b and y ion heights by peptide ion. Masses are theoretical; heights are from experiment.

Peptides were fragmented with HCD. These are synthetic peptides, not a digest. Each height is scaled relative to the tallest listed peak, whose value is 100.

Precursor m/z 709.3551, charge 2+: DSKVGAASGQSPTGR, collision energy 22
331.161 14 b_3
430.230 43 b_4
487.251 4 b_5
517.273 9 y_5
558.288 12 b_6
608.326 15 y_13(2+)
629.325 12 b_7
651.842 100 y_14(2+)
702.353 17 y_7
716.357 9 b_8
789.385 22 y_8
860.422 19 y_9
901.437 5 b_10
931.459 7 y_10
988.469 55 b_11
1087.549 23 y_12

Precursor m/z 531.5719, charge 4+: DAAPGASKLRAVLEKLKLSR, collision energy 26
187.071 26 b_2
258.108 16 b_3
503.330 3 y_4
590.375 6 y_16(3+)
622.726 100 y_17(3+)
646.405 13 y_18(3+)

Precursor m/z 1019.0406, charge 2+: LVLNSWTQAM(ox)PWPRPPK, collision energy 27
147.113 2 y_1
213.160 26 b_2
326.244 7 b_3
341.218 42 y_3
440.287 5 b_4
497.319 8 y_4
527.319 6 b_5
594.372 73 y_5
755.885 7 y_12(2+)
780.452 8 y_6
799.401 9 y_13(2+)
856.422 20 y_14(2+)
877.504 100 y_7
912.964 26 y_15(2+)
962.499 8 y_16(2+)
1013.541 8 b_9
1024.540 23 y_8
1095.577 22 y_9
1160.577 12 b_10
1223.635 15 y_10
1324.683 30 y_11
1443.709 6 b_12
1510.762 11 y_12
1597.794 7 y_13
1696.863 8 b_14
1711.837 4 y_14

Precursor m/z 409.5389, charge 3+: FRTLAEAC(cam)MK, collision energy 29
147.113 67 y_1
203.116 4 b_3(2+)
255.114 5 y_4(2+)
278.153 56 y_2
304.177 29 b_2
405.224 83 b_3
438.184 50 y_3
509.221 100 y_4
518.309 99 b_4
540.270 4 y_9(2+)
589.346 78 b_5
638.264 68 y_5
709.301 22 y_6
718.388 21 b_6

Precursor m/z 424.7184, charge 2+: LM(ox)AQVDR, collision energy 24
175.119 5 y_1
261.127 23 b_2
332.164 5 b_3
368.176 16 y_6(2+)
389.214 2 y_3
517.273 14 y_4
588.310 100 y_5
735.345 18 y_6

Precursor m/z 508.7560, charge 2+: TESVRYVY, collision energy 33
182.081 29 y_1
231.098 22 b_2
281.150 3 y_2
287.153 2 b_5(2+)
368.685 3 b_6(2+)
573.299 11 b_5
600.314 7 y_4
699.382 9 y_5
736.362 12 b_6
786.414 100 y_6
835.431 9 b_7
915.457 12 y_7

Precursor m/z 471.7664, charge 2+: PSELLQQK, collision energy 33
147.113 23 y_1
185.092 31 b_2
275.171 26 y_2
314.135 33 b_3
403.230 21 y_3
427.219 31 b_4
516.314 35 y_4
540.303 12 b_5
629.398 31 y_5
668.361 5 b_6
758.441 32 y_6
796.420 2 b_7
845.473 100 y_7

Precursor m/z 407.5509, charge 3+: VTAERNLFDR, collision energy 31
175.119 43 y_1
201.123 7 b_2
290.146 6 y_2
410.725 11 y_6(2+)
437.214 9 y_3
475.246 8 y_7(2+)
510.765 70 y_8(2+)
550.298 6 y_4
561.289 100 y_9(2+)
664.341 9 y_5

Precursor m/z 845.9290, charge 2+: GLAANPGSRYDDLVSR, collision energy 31
171.113 8 b_2
175.119 22 y_1
242.150 14 b_3
262.151 4 y_2
313.187 7 b_4
361.219 3 y_3
427.230 3 b_5
474.303 100 y_4
589.330 46 y_5
632.818 19 y_11(2+)
704.357 3 y_6
725.358 3 y_13(2+)
760.876 4 y_14(2+)
817.418 4 y_15(2+)
824.437 3 b_9
867.421 7 y_7
1102.528 42 b_11
1217.555 69 b_12
1429.707 2 b_14
1516.739 3 b_15